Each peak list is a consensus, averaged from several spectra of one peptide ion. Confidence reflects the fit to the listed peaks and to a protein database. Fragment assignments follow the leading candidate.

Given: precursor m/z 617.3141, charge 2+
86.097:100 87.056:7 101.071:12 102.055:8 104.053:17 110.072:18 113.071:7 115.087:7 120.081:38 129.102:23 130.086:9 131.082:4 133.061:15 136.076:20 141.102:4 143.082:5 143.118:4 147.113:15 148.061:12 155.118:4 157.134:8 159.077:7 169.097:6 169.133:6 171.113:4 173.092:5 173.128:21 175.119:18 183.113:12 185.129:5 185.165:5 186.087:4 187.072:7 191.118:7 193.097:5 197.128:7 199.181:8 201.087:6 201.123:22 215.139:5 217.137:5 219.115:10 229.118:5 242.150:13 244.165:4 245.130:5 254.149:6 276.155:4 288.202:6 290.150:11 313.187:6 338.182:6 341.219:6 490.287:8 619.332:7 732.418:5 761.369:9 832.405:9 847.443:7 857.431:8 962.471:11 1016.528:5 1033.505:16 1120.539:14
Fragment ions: Imm-L/I = 86.097; Imm-E = 102.055; y(1)-H2O = 129.102; y(1)-NH3 = 130.086; y(1) = 147.113; a(2) = 173.128; b(2)-H2O = 183.113; b(2) = 201.123; a(3) = 244.165; b(3)-H2O = 254.149; y(2) = 276.155; y(4) = 490.287; y(5) = 619.332; y(6) = 732.418; y(7) = 847.443; y(8) = 962.471; y(9) = 1033.505; y(10) = 1120.539
Top hit: LSADDLETLEK
Confidence: 99%
Monoisotopic mass: 1232.6136 Da; Matched intensity: 43%; Source protein: Regulator of ribonuclease activity B (rraB, P0AF90); Residues: 38-48; Species: Escherichia coli

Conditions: The sample comes from Escherichia coli. For these spectra the fragmentation method was HCD.